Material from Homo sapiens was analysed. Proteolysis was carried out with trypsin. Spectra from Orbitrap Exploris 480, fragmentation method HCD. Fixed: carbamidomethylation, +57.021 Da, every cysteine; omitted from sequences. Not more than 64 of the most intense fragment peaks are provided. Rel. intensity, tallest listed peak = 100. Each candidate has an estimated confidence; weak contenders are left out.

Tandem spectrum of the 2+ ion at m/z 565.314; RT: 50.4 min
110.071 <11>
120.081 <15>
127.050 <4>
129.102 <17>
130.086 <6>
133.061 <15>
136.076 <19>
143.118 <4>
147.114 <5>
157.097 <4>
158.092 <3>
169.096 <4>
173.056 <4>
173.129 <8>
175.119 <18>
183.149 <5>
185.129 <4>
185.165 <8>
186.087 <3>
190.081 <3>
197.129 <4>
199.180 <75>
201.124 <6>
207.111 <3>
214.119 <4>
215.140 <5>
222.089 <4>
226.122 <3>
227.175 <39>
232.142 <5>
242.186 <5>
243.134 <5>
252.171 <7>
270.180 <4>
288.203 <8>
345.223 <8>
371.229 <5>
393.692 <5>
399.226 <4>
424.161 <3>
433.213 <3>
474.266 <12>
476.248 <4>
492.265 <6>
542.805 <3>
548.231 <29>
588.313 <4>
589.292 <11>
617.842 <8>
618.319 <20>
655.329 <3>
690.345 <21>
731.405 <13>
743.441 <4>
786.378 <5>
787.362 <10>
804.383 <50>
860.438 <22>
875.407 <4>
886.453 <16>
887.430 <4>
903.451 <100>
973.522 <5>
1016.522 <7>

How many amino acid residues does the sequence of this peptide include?
Its length is 10 residues.

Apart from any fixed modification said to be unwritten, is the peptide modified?
Negative.

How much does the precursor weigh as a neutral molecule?
By the relation M = (m/z − 1.00728) × 2, M is 1128.613 Da.

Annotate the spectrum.
175.119	y(1)
232.142	y(2)
345.223	y(3)
474.266	y(4)
589.292	y(5)
690.345	y(6)
804.383	y(7)
903.451	y(8)
227.175	b(2)
158.092	y(1)-NH3
786.378	y(7)-H2O
787.362	y(7)-NH3
393.692	y(7)-H2O++
199.180	a(2)
214.119	int VN
215.140	int EL-CO
243.134	int EL

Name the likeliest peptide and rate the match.
LIVNTDELGR 99%

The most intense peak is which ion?
m/z 903.451 is assigned as y(8), that is, the last 8 residues (VNTDELGR), charge 1+.

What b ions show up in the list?
b2.

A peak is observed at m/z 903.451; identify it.
At m/z 903.451 the ion is y(8), which denotes the last 8 residues (VNTDELGR), charge 1+.